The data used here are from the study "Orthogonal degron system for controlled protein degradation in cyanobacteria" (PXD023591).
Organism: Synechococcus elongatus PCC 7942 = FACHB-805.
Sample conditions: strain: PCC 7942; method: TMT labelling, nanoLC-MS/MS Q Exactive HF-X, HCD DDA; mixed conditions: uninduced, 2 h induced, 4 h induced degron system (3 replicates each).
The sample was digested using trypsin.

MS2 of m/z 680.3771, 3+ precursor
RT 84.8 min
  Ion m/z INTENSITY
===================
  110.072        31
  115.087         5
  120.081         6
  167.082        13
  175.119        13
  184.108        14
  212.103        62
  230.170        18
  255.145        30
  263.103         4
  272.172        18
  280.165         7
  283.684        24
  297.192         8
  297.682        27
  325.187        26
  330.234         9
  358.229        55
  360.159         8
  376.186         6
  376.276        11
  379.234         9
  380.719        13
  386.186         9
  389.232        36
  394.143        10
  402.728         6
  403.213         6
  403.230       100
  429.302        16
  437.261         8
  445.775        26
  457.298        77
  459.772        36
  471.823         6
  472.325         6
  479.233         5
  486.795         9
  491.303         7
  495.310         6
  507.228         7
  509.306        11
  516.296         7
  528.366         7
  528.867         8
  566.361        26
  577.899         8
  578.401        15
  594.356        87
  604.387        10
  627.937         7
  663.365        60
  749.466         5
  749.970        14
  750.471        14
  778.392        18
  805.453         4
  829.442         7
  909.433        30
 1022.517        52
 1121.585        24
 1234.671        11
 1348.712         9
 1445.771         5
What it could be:
1) [TMT6plex]-QVHPNLVLMDFLMPR - very high, 99%
Molecular formula: C90[13C]4H152N23[15N]O22S2 | Calculated monoisotopic mass: 2038.1059 Da | Mass error: +1.7 ppm | Explained intensity: 76% | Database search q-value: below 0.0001 | Observed mass: 2038.109 Da | Order not fixed by the main ion series: none
Fragment annotation:
  403.230 b5^2
  594.356 b3
  457.298 b2
  212.103 int(PN)
  663.365 y5
  358.229 b1
  1022.517 y8
  459.772 b6^2
  110.072 imm(H)
  909.433 y7
  255.145 y2-NH3
  297.682 b3^2
  325.187 int(PNL)
  566.361 a3
  1121.585 y9
  778.392 y6
  272.172 y2
  230.170 tag ion
  429.302 a2
  184.108 int(PN-CO)
  175.119 y1
  1234.671 y10
  509.306 b7^2
  394.143 int(MDF)
  386.186 y3-NH3
  330.234 a1
  1348.712 y11
  360.159 int(LMD)
  516.296 y4
  507.228 int(LMDF)
  376.186 int(DFL)
  120.081 imm(F)
  403.213 y3
  1445.771 y12
  263.103 int(DF)
  805.453 b5